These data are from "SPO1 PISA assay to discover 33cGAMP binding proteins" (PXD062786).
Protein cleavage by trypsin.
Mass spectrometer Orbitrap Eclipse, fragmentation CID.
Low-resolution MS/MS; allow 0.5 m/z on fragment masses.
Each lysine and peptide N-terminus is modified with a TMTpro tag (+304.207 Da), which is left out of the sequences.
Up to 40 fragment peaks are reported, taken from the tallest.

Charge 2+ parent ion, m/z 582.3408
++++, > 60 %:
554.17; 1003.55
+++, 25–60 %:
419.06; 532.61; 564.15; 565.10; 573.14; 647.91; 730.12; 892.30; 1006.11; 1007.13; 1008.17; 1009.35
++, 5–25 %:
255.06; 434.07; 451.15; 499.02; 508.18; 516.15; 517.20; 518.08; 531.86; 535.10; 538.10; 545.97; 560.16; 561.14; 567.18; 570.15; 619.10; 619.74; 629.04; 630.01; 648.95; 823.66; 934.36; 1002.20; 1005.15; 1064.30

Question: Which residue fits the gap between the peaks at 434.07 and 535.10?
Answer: Measured gap 101.03 versus residue mass 101.05: a match to threonine (T).

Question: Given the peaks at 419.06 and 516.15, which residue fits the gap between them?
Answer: Between the peaks lies a gap of 97.09, matching proline (P), for which the residue mass is 97.05.

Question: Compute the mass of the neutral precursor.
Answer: Subtract 1.00728 from the m/z and multiply the result by 2: 1162.667 Da.

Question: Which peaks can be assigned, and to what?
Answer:
419.06,y3
516.15,y4
730.12,y6
434.07,b1
535.10,b2
892.30,b5
255.06,y2-NH3
499.02,y4-NH3
518.08,b2-NH3
573.14,parent-H2O^2

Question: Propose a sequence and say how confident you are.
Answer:
#1 ETIPFPR 0.99